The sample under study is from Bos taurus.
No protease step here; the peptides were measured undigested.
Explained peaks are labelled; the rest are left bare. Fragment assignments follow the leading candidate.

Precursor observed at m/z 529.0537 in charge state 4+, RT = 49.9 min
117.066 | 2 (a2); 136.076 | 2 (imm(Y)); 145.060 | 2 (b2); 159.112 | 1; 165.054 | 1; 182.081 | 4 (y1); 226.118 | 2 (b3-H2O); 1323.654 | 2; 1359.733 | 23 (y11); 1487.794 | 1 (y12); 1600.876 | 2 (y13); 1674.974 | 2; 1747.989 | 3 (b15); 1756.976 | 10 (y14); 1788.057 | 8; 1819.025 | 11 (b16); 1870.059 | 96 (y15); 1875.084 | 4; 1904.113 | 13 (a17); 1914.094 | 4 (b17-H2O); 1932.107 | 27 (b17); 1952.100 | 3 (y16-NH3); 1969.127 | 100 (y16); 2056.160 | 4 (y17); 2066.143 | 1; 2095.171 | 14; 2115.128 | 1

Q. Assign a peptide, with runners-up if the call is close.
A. GSVLRIQPLRVQRDEAIY
Posterior probability: 0.99

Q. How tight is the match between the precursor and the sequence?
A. Calculation gives m/z 529.0524, hence an error of +2.5 ppm.

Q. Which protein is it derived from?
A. Receptor-type tyrosine-protein phosphatase F (PTPRF, A7MBJ4), residues 88 to 105.

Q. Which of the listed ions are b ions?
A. b2, b15, b16 and b17.

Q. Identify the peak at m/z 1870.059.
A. What appears at m/z 1870.059 is y15, namely the last 15 residues (LRIQPLRVQRDEAIY), charge 1+.